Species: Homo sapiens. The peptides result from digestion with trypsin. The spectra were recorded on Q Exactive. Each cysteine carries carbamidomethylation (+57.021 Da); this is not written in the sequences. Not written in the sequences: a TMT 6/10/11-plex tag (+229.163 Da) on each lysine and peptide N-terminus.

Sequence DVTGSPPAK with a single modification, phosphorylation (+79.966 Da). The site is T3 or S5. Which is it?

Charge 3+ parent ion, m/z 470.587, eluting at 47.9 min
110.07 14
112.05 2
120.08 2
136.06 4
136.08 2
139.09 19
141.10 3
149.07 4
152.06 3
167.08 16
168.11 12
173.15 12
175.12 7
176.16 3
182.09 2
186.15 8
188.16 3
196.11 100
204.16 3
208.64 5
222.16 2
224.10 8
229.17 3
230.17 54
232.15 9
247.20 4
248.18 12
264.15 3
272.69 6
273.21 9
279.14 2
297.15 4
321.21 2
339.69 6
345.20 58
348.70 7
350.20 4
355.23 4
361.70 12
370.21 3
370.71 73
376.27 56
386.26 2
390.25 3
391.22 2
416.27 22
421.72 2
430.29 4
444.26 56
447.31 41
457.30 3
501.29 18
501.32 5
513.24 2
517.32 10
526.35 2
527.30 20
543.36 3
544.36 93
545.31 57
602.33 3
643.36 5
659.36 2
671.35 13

Looking at b3 at 545.31 and b4 at 602.33, the match is with S5, not with T3. The site is S5, that is, DVTGS[Phospho]PPAK.

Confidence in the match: firm, 99%
Fragment ions:
m/z 544.36: y3
m/z 345.20: b1
m/z 545.31: b3
m/z 444.26: b2
m/z 376.27: y1
m/z 230.17: cleaved tag
m/z 447.31: y2
m/z 416.27: a2
m/z 527.30: b3-H2O
m/z 671.35: b5-H3PO4
m/z 517.32: a3
m/z 272.69: y3++
m/z 430.29: y2-NH3
m/z 602.33: b4
m/z 321.21: y4++
m/z 526.35: y3-H2O